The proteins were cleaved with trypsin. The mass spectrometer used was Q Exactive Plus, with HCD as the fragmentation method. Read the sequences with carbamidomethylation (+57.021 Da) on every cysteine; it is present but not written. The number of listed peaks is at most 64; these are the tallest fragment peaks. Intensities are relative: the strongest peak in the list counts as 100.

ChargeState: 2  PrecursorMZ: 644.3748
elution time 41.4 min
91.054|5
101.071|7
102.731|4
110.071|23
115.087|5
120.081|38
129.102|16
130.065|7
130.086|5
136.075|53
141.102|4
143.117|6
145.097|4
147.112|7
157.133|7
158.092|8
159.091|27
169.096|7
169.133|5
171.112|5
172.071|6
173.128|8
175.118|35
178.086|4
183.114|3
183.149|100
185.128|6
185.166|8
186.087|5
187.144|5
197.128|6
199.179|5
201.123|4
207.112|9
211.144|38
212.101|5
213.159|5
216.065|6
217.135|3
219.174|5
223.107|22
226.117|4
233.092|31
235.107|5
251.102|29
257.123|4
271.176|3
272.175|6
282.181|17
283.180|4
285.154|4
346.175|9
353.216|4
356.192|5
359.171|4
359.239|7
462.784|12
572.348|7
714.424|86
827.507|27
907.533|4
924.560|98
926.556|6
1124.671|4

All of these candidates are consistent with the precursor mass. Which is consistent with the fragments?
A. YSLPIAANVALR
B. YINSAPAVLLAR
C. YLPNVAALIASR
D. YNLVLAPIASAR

Answer: A, YSLPIAANVALR.

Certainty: 99%
Assigned peaks: 183.149 (LP-CO internal), 924.560 (y9), 714.424 (y7), 136.075 (immonium Y), 211.144 (LP internal), 175.118 (y1), 233.092 (b2-H2O), 251.102 (b2), 827.507 (y8), 223.107 (a2), 282.181 (PIA internal), 462.784 (y9++), 346.175 (b3-H2O), 158.092 (y1-NH3), 173.128 (SL-CO internal), 572.348 (y5), 359.239 (y3), 157.133 (IA-CO internal), 143.117 (VA-CO internal), 185.128 (IA internal), 186.087 (AN internal), 171.112 (VA internal), 356.192 (AANV internal), 201.123 (SL internal), 257.123 (AAN internal), 1124.671 (y11), 285.154 (ANV internal), 907.533 (y9-NH3), 353.216 (PIAA internal), 271.176 (y2-NH3), 183.114 (SL-H2O internal)